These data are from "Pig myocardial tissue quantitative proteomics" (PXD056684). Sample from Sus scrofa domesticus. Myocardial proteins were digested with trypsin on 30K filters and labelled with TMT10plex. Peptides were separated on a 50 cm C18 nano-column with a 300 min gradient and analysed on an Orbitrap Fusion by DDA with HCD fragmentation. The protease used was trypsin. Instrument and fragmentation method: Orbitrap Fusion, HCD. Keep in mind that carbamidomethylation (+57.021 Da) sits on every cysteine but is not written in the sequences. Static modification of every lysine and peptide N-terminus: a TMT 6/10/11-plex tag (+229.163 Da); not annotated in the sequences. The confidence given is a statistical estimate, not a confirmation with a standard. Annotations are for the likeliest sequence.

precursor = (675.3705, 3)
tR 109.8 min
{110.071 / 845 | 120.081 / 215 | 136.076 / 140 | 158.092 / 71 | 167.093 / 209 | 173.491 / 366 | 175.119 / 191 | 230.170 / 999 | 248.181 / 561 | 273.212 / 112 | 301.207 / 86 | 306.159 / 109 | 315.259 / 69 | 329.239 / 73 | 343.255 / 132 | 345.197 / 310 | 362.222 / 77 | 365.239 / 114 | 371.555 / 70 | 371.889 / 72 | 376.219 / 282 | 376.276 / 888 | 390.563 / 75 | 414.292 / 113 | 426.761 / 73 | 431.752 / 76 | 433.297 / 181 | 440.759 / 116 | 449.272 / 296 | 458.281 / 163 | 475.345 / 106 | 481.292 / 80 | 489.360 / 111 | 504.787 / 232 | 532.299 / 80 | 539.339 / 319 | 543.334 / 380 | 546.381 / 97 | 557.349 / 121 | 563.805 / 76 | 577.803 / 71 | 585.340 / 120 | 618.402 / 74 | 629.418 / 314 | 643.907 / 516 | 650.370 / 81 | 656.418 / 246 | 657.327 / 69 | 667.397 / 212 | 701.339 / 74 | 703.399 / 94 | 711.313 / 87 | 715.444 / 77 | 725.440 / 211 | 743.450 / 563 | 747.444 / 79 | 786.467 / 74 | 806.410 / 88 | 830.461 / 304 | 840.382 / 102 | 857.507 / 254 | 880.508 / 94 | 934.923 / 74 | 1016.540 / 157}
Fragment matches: H immonium at 110.071; Y immonium at 136.076; intact tag at 230.170; a1 at 273.212; b1 at 301.207; y1 at 376.276; b2 at 414.292; b6-H2O 2+ at 431.752; b6 2+ at 440.759; b7 2+ at 504.787; y2 at 539.339; b3 at 543.334; y3-NH3 at 650.370; b4 at 656.418; y3 at 667.397; b5-H2O at 725.440; b5 at 743.450; y4 at 830.461; b6 at 880.508; y5 at 1016.540
Best hit: ALEISHQWYQYK, secure, 99%
Molecular formula: C90[13C]8H144N20[15N]2O24; Backbone bonds with an ion: 11 of 11; Measured neutral mass: 2023.090 Da